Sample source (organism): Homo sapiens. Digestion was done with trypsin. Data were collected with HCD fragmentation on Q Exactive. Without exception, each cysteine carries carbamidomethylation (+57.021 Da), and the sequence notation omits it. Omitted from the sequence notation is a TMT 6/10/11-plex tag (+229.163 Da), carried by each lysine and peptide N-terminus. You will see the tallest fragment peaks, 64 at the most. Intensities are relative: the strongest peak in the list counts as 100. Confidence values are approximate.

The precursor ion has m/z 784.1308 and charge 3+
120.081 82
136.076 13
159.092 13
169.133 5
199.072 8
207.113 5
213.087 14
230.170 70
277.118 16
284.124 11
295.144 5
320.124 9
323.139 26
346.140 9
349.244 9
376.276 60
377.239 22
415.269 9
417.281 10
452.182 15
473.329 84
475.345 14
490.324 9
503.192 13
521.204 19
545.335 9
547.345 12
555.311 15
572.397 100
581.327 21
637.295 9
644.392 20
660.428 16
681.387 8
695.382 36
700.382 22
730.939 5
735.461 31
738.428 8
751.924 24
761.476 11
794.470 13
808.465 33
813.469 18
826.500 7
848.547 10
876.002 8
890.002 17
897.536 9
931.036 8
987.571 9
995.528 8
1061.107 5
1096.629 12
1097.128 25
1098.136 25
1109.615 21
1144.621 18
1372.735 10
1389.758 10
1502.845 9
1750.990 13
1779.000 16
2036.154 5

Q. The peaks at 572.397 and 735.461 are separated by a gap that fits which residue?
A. Taking the difference yields 163.064, in agreement with tyrosine (Y), residue mass 163.063.

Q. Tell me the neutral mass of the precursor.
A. Taking the proton mass 1.00728 off the m/z and then multiplying by 3 gives 2349.371 Da.

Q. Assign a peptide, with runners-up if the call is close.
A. FLGLTERDVELLYPVK (99%)

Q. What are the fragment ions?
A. 120.081 [immonium F], 136.076 [immonium Y], 230.170 [cleaved tag], 349.244 [a1], 376.276 [y1], 377.239 [b1], 475.345 [y2], 490.324 [b2], 547.345 [b3], 572.397 [y3], 581.327 [b8(2+)], 660.428 [b4], 695.382 [b10(2+)], 730.939 [y10(2+)], 735.461 [y4], 751.924 [b11(2+)], 761.476 [b5], 808.465 [b12(2+)], 848.547 [y5], 890.002 [b13(2+)], 931.036 [y14(2+)], 987.571 [y15(2+)], 1144.621 [b8-17], 1372.735 [b10-17], 1389.758 [b10], 1502.845 [b11], 1750.990 [a13], 1779.000 [b13]